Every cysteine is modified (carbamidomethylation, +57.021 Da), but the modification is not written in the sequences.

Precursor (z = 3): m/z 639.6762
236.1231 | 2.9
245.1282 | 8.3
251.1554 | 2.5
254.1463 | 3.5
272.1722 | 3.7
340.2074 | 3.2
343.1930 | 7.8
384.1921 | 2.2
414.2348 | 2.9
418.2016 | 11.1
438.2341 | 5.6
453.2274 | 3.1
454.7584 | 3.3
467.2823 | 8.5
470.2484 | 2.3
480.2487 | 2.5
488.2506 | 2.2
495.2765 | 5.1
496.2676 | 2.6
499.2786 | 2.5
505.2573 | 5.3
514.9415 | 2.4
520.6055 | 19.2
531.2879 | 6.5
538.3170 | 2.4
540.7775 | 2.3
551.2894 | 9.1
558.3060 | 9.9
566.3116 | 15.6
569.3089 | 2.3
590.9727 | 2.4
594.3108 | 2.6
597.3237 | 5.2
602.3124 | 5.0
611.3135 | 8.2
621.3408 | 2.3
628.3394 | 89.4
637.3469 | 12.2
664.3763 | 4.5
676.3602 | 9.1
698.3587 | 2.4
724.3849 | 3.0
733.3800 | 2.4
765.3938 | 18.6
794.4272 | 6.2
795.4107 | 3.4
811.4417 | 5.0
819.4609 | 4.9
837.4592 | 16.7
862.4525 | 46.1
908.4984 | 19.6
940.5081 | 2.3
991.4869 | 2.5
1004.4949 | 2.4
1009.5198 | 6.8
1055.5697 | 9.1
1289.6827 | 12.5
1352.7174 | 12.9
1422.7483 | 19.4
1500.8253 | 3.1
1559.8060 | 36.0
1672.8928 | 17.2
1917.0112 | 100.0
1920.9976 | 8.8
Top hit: LMLHAASLAFPHPLGGER
ID confidence: 99%
Not ruled out: nothing close
Molecular formula: C87H137N25O22S
Precursor mass error: -1.2 ppm
Bonds covered: 13 of 17
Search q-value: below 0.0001
Protein: Ribosomal large subunit pseudouridine synthase C (CCNA_01343, A0A0H3C7P0)
Location: 220-237
Order not fixed by the main ion series: L1-M2, G15-R18
Assignments:
418.2016: y4
531.2879: y5
628.3394: y6
765.3938: y7
862.4525: y8
1009.5198: y9
505.2573: y9++
540.7775: y10++
597.3237: y11++
676.3602: y13++
1422.7483: y14
1559.8060: y15
520.6055: y15+++
1672.8928: y16
245.1282: b2
495.2765: b4
566.3116: b5
637.3469: b6
724.3849: b7
837.4592: b8
908.4984: b9
454.7584: b9++
1055.5697: b10
1289.6827: b12
611.3135: y6-NH3
340.2074: b3-H2O
819.4609: b8-H2O
467.2823: a4
538.3170: a5
1917.0112: parent
453.2274: MLHA internal

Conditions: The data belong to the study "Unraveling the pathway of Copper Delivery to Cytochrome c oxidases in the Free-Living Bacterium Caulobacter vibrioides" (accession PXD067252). The sample is from Caulobacter vibrioides NA1000. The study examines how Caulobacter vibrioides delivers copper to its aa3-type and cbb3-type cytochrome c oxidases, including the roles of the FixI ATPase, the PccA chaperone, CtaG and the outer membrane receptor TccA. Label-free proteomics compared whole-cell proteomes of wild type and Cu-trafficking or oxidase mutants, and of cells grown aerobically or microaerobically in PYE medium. The sample: strain: NA1000; material: whole cells. Proteins were proteolysed with trypsin. These spectra were measured on timsTOF Pro.